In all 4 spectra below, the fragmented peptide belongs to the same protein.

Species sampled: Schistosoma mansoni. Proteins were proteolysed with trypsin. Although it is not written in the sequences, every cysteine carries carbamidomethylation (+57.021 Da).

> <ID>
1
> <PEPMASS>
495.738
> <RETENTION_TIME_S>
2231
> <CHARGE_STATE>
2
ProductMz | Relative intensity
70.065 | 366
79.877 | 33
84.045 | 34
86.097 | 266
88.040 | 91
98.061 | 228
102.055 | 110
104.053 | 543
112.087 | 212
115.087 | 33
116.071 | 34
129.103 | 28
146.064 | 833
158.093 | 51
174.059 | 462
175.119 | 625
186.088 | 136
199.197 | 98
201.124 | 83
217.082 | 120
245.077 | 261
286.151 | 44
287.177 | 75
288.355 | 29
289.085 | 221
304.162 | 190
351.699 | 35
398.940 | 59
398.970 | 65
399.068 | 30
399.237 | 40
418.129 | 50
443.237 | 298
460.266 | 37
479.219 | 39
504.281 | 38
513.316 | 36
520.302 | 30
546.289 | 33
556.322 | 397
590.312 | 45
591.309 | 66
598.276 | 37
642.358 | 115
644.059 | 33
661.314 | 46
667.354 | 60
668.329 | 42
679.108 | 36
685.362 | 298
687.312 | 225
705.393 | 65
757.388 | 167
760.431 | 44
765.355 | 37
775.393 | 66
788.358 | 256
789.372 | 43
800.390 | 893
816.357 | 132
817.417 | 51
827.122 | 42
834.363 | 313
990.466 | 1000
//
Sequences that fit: {"(ac)-MDELRER": "almost certain"}
Explained peaks:
* 84.045 = immonium E-H2O
* 86.097 = immonium L/I
* 88.040 = immonium D
* 102.055 = immonium E
* 104.053 = immonium M
* 112.087 = immonium R-NH3
* 146.064 = a1+
* 158.093 = y1-NH3+
* 174.059 = b1+
* 175.119 = y1+
* 217.082 = int DE-CO
* 245.077 = int DE
* 286.151 = y2-H2O+
* 287.177 = y4++
* 289.085 = b2+
* 304.162 = y2+
* 351.699 = y5++
* 399.237 = int ELR
* 418.129 = b3+
* 443.237 = y3-NH3+
* 460.266 = y3+
* 556.322 = y4-NH3+
* 685.362 = y5-NH3+
* 687.312 = b5+
* 788.358 = a6+
* 800.390 = y6-NH3+
* 816.357 = b6+
* 817.417 = y6+
* 990.466 = precursor+

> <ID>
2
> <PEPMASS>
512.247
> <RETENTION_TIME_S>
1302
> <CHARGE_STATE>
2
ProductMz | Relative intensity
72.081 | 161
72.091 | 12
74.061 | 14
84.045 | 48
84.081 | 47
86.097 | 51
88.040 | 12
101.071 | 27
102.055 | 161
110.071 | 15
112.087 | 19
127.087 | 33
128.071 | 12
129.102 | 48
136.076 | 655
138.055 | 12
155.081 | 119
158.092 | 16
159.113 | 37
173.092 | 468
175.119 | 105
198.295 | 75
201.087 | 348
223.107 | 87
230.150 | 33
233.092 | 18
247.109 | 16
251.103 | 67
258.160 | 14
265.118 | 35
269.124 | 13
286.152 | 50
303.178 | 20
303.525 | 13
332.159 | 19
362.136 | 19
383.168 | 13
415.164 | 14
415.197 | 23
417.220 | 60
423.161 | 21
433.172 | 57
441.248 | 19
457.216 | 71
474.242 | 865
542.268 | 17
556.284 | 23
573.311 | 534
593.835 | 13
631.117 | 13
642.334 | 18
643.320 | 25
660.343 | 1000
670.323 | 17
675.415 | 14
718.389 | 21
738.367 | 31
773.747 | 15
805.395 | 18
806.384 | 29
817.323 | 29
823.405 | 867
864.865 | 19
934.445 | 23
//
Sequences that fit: {"AEYSVGNQR": "almost certain"}
Explained peaks:
* 72.081 = immonium V
* 84.045 = immonium E-H2O
* 101.071 = immonium Q
* 102.055 = immonium E
* 112.087 = immonium R-NH3
* 136.076 = immonium Y
* 158.092 = y1-NH3+
* 173.092 = a2+
* 175.119 = y1+
* 201.087 = b2+
* 223.107 = int YS-CO
* 233.092 = int YS-H2O
* 251.103 = int YS
* 286.152 = y2-NH3+
* 303.178 = y2+
* 417.220 = y3+
* 433.172 = b4-H2O+
* 457.216 = y4-NH3+
* 474.242 = y4+
* 556.284 = y5-NH3+
* 573.311 = y5+
* 642.334 = y6-H2O+
* 643.320 = y6-NH3+
* 660.343 = y6+
* 805.395 = y7-H2O+
* 806.384 = y7-NH3+
* 823.405 = y7+
* 934.445 = y8-H2O+

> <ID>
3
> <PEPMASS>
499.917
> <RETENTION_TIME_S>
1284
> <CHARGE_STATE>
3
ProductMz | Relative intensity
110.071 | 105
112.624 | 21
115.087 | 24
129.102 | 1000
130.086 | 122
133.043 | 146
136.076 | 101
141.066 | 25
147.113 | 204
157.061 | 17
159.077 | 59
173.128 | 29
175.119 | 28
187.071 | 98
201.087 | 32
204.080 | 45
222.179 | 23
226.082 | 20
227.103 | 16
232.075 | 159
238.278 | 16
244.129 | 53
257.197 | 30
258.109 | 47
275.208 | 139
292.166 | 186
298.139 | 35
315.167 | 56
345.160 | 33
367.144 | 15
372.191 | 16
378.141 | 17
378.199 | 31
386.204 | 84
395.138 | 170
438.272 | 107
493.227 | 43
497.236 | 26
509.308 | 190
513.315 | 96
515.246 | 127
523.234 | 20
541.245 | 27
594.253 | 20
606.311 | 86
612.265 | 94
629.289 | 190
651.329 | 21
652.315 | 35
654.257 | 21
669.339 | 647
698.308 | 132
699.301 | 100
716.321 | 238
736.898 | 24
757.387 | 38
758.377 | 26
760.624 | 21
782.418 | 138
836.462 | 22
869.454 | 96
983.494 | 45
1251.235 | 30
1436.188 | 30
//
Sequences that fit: {"KDAAENSLCAYKK": "almost certain"}
Explained peaks:
* 129.102 = y1-H2O+
* 130.086 = y1-NH3+
* 133.043 = immonium C(cam)
* 136.076 = immonium Y
* 147.113 = y1+
* 159.077 = int DA-CO
* 187.071 = int DA
* 201.087 = int AE
* 204.080 = int CA-CO
* 227.103 = b2-NH3+
* 232.075 = int CA
* 244.129 = b2+
* 257.197 = y2-H2O+
* 258.109 = int DAA
* 275.208 = y2+
* 292.166 = int YK
* 298.139 = b3-NH3+
* 315.167 = b3+
* 345.160 = int LCA
* 386.204 = b4+
* 395.138 = int CAY
* 438.272 = y3+
* 497.236 = b5-H2O+
* 509.308 = y4+
* 515.246 = b5+
* 523.234 = int CAYK
* 612.265 = b11++
* 629.289 = b6+
* 652.315 = y5-NH3+
* 669.339 = y5+
* 698.308 = b7-H2O+
* 699.301 = b7-NH3+
* 716.321 = b7+
* 782.418 = y6+
* 869.454 = y7+
* 983.494 = y8+

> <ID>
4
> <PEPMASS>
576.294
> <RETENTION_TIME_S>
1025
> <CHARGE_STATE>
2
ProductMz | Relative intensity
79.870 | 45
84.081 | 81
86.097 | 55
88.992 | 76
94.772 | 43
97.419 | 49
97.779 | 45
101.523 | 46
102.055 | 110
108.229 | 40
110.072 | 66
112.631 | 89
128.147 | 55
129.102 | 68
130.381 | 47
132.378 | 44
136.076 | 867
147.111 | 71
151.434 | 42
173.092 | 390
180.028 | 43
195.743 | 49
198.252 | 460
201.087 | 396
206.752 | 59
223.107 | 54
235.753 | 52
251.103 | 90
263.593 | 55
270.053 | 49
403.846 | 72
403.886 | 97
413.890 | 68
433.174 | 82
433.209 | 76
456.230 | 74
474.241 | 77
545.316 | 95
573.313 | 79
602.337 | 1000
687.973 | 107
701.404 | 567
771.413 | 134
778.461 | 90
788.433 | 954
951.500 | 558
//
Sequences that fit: {"AEYSVGNQRK": "almost certain"}
Explained peaks:
* 84.081 = immonium K-NH3
* 102.055 = immonium E
* 129.102 = y1-H2O+
* 136.076 = immonium Y
* 147.111 = y1+
* 173.092 = a2+
* 201.087 = b2+
* 223.107 = int YS-CO
* 251.103 = int YS
* 433.174 = b4-H2O+
* 456.230 = int GNQR
* 545.316 = y4+
* 602.337 = y5+
* 701.404 = y6+
* 771.413 = y7-NH3+
* 788.433 = y7+
* 951.500 = y8+

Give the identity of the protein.
14-3-3 epsilon 2 (Q95W36).

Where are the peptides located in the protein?
MDELRER (1-7), AEYSVGNQR (134-142), AEYSVGNQRK (134-143), KDAAENSLCAYKK (143-155).

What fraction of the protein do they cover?
12% of the sequence (29 out of 249 residues).